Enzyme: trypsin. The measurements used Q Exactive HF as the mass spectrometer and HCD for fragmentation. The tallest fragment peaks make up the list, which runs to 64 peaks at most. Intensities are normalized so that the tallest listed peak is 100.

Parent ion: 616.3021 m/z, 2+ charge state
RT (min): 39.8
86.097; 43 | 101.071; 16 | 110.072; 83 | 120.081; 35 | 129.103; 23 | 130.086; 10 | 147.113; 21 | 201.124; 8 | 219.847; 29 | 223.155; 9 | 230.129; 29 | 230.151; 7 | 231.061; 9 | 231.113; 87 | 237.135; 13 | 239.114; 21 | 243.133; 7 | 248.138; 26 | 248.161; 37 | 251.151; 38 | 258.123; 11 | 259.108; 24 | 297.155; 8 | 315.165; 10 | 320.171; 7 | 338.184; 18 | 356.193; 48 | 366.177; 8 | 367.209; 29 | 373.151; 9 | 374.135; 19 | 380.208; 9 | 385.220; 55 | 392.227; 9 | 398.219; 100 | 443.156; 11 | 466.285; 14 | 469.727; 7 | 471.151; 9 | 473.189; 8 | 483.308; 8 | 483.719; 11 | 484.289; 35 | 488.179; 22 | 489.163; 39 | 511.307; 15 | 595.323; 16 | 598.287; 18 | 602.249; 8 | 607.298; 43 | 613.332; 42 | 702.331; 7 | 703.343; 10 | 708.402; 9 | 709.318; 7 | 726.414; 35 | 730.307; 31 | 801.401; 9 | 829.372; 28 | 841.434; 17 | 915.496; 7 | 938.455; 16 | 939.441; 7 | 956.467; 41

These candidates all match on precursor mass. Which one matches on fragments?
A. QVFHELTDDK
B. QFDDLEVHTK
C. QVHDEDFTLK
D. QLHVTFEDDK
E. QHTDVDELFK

B - QFDDLEVHTK. For the b and y ions, the match counts are 1 for A, 7 for B, 1 for C, 1 for D and 1 for E.

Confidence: 0.99
Fragment ions:
imm H: 110.07
y3: 385.22
imm L/I: 86.10
prec-18^2: 607.30
y5: 613.33
y8: 956.47
b4-17: 489.16
y2: 248.16
y4: 484.29
y6: 726.41
imm F: 120.08
b6-18: 730.31
y3-18: 367.21
b7-18: 829.37
a2: 248.14
b2-17: 259.11
y1-18: 129.10
b4-18: 488.18
HT internal: 239.11
y1: 147.11
b3-17: 374.14
VHT internal: 338.18
y5-18: 595.32
y8-18: 938.46
a1: 101.07
VH internal: 237.14
b2-18: 258.12
b8-18^2: 483.72
y1-17: 130.09
y6-18: 708.40
b3-18: 373.15
DD internal: 231.06
EVH internal: 366.18
b5-17: 602.25
DDLE internal: 473.19
y2-18: 230.15
VHT-18 internal: 320.17
y8-17: 939.44
LE internal: 243.13